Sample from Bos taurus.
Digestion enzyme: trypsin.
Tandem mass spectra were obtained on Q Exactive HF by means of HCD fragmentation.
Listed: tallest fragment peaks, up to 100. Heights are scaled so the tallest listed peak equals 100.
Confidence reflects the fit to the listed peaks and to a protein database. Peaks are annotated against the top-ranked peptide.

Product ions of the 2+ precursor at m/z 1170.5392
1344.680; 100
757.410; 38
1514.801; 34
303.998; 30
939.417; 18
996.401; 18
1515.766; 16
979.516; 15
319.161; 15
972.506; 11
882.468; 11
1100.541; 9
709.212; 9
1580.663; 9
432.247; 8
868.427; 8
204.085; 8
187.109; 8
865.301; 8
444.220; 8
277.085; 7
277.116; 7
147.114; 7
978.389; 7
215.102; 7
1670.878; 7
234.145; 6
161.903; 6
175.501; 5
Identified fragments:
y1 +K 147.114
y3 +GD 319.161
y4 +I 432.247
y7 +PDL 757.410
y9 +SQ 972.506
y12 +PFQ 1344.680
y14 +GL 1514.801
y16 +GV 1670.878
b2 +EM[Oxidation] 277.085
b9 996.401
b6-H2O 709.212
b8-H2O 865.301
b9-H2O 978.389
Suggested sequence: EM[Oxidation]YDDGVGLPFQSQPDLIGDK
Estimated confidence: 0.99
Could also be: nothing close
Mods: oxidation on M2
Formula: C102H154N24O37S
Calculated mass: 2339.0627 Da
Error: +0.5 ppm
Bond coverage: 9 of 20
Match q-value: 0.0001
Source protein: Protein O-GlcNAcase (OGA, E1BQ16)
Location: 734-754
Taxon: Bos taurus